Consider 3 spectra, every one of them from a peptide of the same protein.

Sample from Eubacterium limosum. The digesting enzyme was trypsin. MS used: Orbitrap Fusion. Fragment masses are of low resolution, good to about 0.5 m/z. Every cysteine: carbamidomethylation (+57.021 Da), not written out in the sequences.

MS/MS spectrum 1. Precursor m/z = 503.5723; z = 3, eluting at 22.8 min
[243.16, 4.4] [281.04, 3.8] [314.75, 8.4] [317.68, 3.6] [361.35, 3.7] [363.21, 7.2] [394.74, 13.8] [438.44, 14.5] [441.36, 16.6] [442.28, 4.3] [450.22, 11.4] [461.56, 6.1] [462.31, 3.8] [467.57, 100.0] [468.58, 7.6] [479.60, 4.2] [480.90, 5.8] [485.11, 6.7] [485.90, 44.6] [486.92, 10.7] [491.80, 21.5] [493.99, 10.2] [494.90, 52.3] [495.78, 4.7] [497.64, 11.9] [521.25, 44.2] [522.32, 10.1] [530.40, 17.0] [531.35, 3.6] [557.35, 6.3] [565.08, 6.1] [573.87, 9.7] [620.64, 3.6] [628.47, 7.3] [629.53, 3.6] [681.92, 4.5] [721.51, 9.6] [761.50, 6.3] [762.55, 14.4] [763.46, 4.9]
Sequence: RDGDIACSIASSEK
Confidence: very high, 99%
Peak identities: b6^2 (314.75), y7^2 (361.35), y3 (363.21), b7^2 (394.74), b8^2 (438.44), y8^2 (441.36), y4 (450.22), b9-H2O^2 (485.90), b9^2 (494.90), parent-H2O^3 (497.64), y5 (521.25), y5 isotope (522.32), b10^2 (530.40), b5 (557.35), b11^2 (573.87), b6 (628.47), b6 isotope (629.53), b13^2 (681.92), y7 (721.51)

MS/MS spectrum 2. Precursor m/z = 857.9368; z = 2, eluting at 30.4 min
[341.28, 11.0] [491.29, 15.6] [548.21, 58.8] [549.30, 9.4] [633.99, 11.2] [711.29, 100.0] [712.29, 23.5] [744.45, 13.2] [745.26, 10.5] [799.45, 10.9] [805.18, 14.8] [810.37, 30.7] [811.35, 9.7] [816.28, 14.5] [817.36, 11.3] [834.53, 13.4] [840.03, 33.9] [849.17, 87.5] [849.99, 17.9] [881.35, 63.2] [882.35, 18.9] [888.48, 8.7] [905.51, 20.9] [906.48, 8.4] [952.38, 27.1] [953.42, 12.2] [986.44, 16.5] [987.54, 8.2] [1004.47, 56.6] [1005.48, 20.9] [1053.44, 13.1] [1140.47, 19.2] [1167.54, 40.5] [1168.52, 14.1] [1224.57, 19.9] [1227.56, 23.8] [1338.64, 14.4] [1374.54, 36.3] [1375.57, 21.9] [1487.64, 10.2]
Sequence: NIIFSSTAAVYGNTEK
Confidence: very high, 99%
Peak identities: b3 (341.28), y4 (491.29), y5 (548.21), y5 isotope (549.30), y6 (711.29), y6 isotope (712.29), y14^2 (744.45), y7 (810.37), y7 isotope (811.35), b8-H2O (816.28), b8 (834.53), parent-H2O^2 (849.17), y8 (881.35), y8 isotope (882.35), b9-NH3 (888.48), b9 (905.51), b9 isotope (906.48), y9 (952.38), y9 isotope (953.42), b10-H2O (986.44), b10-H2O isotope (987.54), b10 (1004.47), b10 isotope (1005.48), y10 (1053.44), y11 (1140.47), b11 (1167.54), b11 isotope (1168.52), b12 (1224.57), y12 (1227.56), b13 (1338.64), y13 (1374.54), y13 isotope (1375.57), y14 (1487.64)

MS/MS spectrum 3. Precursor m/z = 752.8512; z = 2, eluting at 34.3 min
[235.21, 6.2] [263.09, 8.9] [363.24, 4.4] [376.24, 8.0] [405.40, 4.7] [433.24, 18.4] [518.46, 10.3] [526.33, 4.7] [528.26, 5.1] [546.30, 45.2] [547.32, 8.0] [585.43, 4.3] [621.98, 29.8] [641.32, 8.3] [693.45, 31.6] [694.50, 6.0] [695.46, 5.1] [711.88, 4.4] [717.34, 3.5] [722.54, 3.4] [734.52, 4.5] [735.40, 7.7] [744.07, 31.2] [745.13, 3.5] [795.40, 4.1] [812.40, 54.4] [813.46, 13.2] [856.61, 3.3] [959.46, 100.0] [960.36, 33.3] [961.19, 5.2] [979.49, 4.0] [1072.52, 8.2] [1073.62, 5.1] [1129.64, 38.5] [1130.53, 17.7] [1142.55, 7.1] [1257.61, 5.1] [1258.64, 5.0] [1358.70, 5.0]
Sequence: DFIGIFGNDYDTK
Confidence: very high, 99%
Peak identities: a2 (235.21), b2 (263.09), y3 (363.24), b3 (376.24), a4 (405.40), b4 (433.24), a5 (518.46), y4 (526.33), b5 (546.30), b5 isotope (547.32), y11^2 (621.98), y5 (641.32), b6 (693.45), b6 isotope (694.50), parent-H2O^2 (744.07), y7-NH3 (795.40), y7 (812.40), y7 isotope (813.46), y8 (959.46), y8 isotope (960.36), b9 (979.49), y9 (1072.52), y9 isotope (1073.62), y10 (1129.64), y10 isotope (1130.53), b10 (1142.55), b11 (1257.61), b11 isotope (1258.64), b12 (1358.70)

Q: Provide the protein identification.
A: UDP-glucose 4-epimerase (B2M23_07310, A0AAC9QT07).

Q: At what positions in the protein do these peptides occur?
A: NIIFSSTAAVYGNTEK (111-126), DFIGIFGNDYDTK (203-215), RDGDIACSIASSEK (281-294).

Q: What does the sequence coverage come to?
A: That is 43 of 321 residues, so 13%.